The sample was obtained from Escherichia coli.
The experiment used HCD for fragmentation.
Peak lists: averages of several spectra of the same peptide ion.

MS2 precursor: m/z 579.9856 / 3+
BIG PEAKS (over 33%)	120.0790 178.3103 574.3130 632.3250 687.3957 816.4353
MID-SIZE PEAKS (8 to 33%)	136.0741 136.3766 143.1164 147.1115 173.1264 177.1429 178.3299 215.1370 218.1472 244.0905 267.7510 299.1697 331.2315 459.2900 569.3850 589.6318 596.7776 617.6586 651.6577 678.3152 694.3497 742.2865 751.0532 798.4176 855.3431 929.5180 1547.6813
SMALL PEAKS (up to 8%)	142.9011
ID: VAQYISFLELN(+0.98)QIAK
P(correct): 0.99
Not ruled out: -
PTMs: deamidation on N11; Molecular formula: C81H128N18O24; Monoisotopic mass: 1736.9349 Da; Explained intensity: 45%; Backbone bonds with an ion: 9 of 14; Protein match: Uncharacterized protein YggE (yggE, P0ADS6); Location: 69-83; Protein's organism: Escherichia coli; Residues whose order the peaks leave open: V1-Q3, Y4-F7
Fragment annotation: {"y7": 816.44, "y5": 574.31, "imm. F": 120.08, "y6": 687.40, "y4": 459.29, "y8": 929.52, "int N(+0.98)Q": 244.09, "b3": 299.17, "y3": 331.23, "y1": 147.11, "y7-18": 798.42, "imm. Y": 136.07, "y2": 218.15, "a2": 143.12}